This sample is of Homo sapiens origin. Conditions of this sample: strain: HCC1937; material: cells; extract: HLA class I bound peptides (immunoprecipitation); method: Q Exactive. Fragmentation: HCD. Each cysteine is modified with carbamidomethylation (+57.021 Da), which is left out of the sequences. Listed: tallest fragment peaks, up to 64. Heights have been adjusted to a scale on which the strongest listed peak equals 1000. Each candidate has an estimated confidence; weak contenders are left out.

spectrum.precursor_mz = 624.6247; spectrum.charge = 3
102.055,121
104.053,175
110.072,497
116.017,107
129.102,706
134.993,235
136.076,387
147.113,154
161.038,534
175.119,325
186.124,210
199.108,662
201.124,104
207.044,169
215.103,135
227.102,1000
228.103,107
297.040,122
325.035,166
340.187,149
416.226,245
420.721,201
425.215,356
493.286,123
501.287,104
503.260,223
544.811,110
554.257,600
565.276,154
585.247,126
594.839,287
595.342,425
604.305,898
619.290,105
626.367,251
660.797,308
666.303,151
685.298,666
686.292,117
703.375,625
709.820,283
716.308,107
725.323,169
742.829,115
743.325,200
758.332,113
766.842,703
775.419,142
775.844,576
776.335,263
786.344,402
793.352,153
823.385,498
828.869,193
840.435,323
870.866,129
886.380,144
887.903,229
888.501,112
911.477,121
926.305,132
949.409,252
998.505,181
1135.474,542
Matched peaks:
175.119	y1 +R
416.226	y4 +PSG
503.260	y5 +S
604.305	y6 +T
703.375	y7 +V
840.435	y8 +H
420.721	y8^2
911.477	y9 +A
998.505	y10 +S
565.276	y11^2 +M
666.303	y13^2 +SD
709.820	y14^2 +S
766.842	y15^2 +N
823.385	y16^2 +I
887.903	y17^2 +E
227.102	b2 +PE
340.187	b3 +I
743.325	b7
585.247	b11^2
685.298	b13^2 +VT
758.332	y15-NH3^2
199.108	a2
201.124	internal VT
425.215	internal HVTS
102.055	imm. E
104.053	imm. M
110.072	imm. H
228.103	b2 isotope
Possible sequences: {"PEINSSDMSAHVTSPSGR": 0.99}
Elemental formula: C75H122N24O30S
Error: +2.3 ppm
Share of listed intensity explained: 52%
Bond coverage: 14 of 17
Neutral mass: 1870.852 Da
Residues the ladder does not order: S6-D7, P15-G17